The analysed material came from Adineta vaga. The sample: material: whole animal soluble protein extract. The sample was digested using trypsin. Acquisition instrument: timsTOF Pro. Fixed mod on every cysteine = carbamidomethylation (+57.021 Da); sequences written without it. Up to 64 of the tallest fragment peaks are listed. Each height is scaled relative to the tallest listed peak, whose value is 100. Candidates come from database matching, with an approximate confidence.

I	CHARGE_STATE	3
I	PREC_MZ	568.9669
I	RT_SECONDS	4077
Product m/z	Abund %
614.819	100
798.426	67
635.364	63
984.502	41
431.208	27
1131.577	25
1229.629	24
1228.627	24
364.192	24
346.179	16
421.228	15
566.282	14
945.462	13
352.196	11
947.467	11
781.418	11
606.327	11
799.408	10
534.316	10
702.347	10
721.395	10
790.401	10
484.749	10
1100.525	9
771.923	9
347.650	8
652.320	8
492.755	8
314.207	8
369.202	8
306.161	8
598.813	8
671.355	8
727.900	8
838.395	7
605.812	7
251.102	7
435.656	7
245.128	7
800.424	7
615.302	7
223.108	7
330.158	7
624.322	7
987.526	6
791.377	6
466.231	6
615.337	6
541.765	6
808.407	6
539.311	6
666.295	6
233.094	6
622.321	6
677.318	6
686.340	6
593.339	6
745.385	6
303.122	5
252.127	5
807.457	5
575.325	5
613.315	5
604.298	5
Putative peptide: YISIPFNQFYREK (prob. 85%)
Mods: none
Chemical formula: C82H117N19O21
Calculated mass: 1703.8671 Da
Share of listed intensity explained: 36%
Measured neutral mass: 1703.879 Da
Identified fragments: 346.179 = b3-H2O | 364.192 = b3 | 492.755 = y7++ | 566.282 = y8++ | 605.812 = y9-H2O++ | 614.819 = y9++ | 671.355 = y10++ | 721.395 = b6 | 984.502 = y7 | 1131.577 = y8 | 1228.627 = y9 | 1229.629 = y9 13C